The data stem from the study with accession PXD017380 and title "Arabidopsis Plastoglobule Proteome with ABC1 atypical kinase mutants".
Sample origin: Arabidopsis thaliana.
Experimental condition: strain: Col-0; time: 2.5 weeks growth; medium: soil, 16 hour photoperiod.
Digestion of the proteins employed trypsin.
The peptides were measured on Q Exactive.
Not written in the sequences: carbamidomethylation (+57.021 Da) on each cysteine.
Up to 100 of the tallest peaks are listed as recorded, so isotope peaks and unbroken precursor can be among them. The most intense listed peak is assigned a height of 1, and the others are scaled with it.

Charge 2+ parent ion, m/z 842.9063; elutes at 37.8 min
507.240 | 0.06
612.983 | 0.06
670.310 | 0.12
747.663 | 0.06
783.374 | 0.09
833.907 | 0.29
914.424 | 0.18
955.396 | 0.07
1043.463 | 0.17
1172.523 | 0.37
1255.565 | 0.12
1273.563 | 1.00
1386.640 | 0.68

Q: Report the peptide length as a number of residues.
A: The peptide is 14 residues long.

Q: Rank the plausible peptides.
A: QGIITEEMLYCATR
Certainty: 99%

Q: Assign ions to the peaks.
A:
* 507.24 = y_4
* 670.31 = y_5
* 783.37 = y_6
* 833.91 = precursor-H2O(2+)
* 914.42 = y_7
* 1043.46 = y_8
* 1172.52 = y_9
* 1255.57 = y_10-H2O
* 1273.56 = y_10
* 1386.64 = y_11

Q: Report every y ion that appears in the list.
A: y4, y5, y6, y7, y8, y9, y10 and y11.